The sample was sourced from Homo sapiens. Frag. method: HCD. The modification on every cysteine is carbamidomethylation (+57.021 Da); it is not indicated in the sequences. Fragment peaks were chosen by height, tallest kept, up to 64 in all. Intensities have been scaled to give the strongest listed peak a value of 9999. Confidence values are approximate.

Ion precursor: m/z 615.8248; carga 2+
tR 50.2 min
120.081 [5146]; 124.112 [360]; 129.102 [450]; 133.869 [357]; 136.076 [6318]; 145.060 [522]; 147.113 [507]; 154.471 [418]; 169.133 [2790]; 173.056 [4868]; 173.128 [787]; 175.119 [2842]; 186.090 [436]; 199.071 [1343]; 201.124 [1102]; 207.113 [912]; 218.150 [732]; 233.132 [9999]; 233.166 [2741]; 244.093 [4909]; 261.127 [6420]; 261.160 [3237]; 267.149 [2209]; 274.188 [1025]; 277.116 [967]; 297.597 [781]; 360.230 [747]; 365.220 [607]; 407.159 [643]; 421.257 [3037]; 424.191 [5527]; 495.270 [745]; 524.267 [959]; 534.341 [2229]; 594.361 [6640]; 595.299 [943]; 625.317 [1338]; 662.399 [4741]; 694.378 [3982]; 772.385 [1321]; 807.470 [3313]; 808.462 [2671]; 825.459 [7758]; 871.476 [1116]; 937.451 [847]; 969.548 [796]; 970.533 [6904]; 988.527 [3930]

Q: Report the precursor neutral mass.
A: Neutral mass: 1229.635 Da; formula: (m/z − 1.00728) × 2.

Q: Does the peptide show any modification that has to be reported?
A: Yes, the following: oxidation on M1.

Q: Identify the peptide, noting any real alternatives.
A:
1) M(ox)LYIVTEFAK - 0.99

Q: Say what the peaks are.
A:
mz,ion
120.08,F immonium
129.10,y1-H2O
136.08,Y immonium
147.11,y1
201.12,y2-NH3
218.15,y2
233.13,a2
261.13,b2
277.12,internal EF
365.22,y3
424.19,b3
595.30,y5
694.38,y6
807.47,y7
970.53,y8